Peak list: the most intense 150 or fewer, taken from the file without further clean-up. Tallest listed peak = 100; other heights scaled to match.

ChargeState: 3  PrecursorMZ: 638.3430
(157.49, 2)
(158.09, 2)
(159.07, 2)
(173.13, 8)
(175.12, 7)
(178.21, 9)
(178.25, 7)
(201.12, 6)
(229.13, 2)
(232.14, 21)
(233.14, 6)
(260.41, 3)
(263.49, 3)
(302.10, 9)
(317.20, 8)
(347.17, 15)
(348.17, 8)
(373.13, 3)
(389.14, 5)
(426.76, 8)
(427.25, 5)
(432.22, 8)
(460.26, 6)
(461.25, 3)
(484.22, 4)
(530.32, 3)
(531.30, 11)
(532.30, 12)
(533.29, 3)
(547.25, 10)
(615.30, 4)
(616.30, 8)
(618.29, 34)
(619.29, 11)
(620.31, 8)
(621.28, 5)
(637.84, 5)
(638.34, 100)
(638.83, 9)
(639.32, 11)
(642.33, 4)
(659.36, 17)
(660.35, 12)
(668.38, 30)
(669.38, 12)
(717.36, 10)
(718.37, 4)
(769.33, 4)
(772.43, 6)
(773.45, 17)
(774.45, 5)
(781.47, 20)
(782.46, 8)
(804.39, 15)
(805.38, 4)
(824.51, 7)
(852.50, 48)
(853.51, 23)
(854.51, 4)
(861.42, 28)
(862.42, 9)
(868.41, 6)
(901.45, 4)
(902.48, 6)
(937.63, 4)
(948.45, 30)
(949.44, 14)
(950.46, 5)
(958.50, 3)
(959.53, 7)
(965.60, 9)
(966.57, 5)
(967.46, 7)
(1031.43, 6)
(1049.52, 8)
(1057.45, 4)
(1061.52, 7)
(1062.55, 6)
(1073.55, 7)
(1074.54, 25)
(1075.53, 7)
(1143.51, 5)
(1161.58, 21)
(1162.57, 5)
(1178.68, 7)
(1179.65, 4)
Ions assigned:
852.50: b8
618.29: y6
948.45: y10
668.38: b6
861.42: y9
853.51: b8 isotope
781.47: b7
804.39: y8
669.38: b6 isotope
619.29: y6 isotope
717.36: y7
547.25: y5
302.10: int ADD
862.42: y9 isotope
965.60: b9
426.76: b8^2+
432.22: y4
317.20: y3
175.12: y1
1061.52: y11
824.51: a8
1178.68: b12-18
201.12: int LS
427.25: b8^2+ isotope
1179.65: b12-17
158.09: y1-17
Call: LRPSVDIALSGSVADDAAR
How sure: 0.99
Formula: C80H137N25O29
Calculated mass: 1912.0014 Da
Precursor error: +3.0 ppm
Bonds covered: 12 of 18
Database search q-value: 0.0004
Observed mass: 1912.007 Da
Order not shown by the fragments: L1-D6

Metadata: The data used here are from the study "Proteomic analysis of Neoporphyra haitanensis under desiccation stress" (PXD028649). The sample was sourced from Pyropia haitanensis. Sample details: material: thalli; treatment: desiccation to 5% relative water content. Cleaved with trypsin. Mass spectrometer Orbitrap Fusion Lumos, fragmentation HCD.